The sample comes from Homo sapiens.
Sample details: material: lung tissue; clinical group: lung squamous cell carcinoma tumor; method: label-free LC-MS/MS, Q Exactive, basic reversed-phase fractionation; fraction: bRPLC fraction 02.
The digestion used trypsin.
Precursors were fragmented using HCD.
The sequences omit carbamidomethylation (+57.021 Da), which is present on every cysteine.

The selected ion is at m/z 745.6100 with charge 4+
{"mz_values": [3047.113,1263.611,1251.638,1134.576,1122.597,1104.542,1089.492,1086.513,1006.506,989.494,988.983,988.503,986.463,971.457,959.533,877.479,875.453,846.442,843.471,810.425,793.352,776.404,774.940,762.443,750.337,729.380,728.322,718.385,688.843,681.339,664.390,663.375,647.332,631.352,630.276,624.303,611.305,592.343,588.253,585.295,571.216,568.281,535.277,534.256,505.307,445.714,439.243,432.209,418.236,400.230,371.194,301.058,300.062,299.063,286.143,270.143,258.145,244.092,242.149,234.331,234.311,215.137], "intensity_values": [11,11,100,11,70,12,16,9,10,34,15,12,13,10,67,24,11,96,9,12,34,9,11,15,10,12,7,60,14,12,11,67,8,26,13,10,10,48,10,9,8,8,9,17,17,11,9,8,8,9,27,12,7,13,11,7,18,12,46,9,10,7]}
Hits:
1. [Carbamyl]-KTGQGDYPLNNELDKEQEDVASTTRK (confidence 90%)
Chemical formula: C123H199N37O49
Theoretical neutral mass: 2978.4217 Da
Explained intensity: 30%
From protein: E3 UFM1-protein ligase 1 (UFL1, O94874)
Position in protein: 745-770
Taxon: Homo sapiens
Precursor neutral mass: 2978.411 Da
Stretches of unproven order: K1-D6, P8-L9, N10-E12, L13-K15, T23-K26
Interpreted peaks:
- y6, 663.38
- y5, 592.34
- y9-NH3, 989.49
- b7, 793.35
- y8, 877.48
- int VAS, 258.15
- y4, 505.31
- y17^2, 988.98
- y7, 762.44
- b6, 630.28
- b9-NH3, 986.46
- y9-H2O, 988.50
- y14^2, 810.43
- y11, 1263.61
- y10, 1134.58
- y9, 1006.51
- y8^2, 439.24